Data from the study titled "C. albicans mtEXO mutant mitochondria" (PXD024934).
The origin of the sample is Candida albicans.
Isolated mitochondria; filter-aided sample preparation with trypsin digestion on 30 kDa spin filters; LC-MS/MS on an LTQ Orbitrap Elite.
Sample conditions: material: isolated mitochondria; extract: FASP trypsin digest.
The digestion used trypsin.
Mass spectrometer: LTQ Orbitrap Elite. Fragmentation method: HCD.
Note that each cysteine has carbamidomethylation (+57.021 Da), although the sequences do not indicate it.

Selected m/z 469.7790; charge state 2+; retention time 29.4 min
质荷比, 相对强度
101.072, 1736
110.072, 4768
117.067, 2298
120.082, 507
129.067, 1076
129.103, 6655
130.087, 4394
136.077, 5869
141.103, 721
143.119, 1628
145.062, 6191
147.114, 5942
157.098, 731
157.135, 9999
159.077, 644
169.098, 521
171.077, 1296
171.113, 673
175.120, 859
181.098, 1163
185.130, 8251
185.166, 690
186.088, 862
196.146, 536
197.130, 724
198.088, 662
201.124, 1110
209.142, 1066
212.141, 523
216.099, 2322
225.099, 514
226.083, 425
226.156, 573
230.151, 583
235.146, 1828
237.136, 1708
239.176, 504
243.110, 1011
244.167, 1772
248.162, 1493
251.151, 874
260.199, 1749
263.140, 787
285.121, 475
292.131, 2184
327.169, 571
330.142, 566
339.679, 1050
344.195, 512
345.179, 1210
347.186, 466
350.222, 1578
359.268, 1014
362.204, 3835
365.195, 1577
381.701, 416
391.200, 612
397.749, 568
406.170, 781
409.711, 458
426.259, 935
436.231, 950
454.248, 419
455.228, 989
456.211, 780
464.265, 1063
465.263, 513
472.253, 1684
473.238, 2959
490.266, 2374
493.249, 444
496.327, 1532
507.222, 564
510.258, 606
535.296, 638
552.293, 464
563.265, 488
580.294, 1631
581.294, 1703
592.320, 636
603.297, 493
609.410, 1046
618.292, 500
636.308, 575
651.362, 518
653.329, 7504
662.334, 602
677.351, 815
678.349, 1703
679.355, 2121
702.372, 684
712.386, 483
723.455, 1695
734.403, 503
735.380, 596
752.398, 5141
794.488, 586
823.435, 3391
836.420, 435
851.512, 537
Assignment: SGANLHVIK (99%)
PTMs: none
Elemental formula: C41H71N13O12
Theoretical neutral mass: 937.5345 Da
Precursor mass error: +9.5 ppm
Share of listed intensity explained: 34%
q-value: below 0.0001
Source protein: Mitochondrial 54S ribosomal protein YmL11 (CAALFM_C404820CA, Q5A693)
Protein's organism: Candida albicans
Labelled peaks: [(129.103, "y1-18"), (145.062, "b2"), (147.114, "y1"), (110.072, "imm H"), (130.087, "y1-17"), (216.099, "b3"), (117.067, "a2"), (679.355, "b7"), (260.199, "y2"), (723.455, "y6"), (350.222, "int LHV"), (365.195, "int NLH"), (496.327, "y4"), (464.265, "int NLHV"), (609.410, "y5"), (359.268, "y3"), (243.110, "int GAN"), (436.231, "int ANLH"), (426.259, "y8^2"), (198.088, "b3-18"), (662.334, "b7-17"), (794.488, "y7"), (397.749, "y7^2"), (330.142, "b4"), (851.512, "y8"), (651.362, "a7"), (563.265, "b6-17")]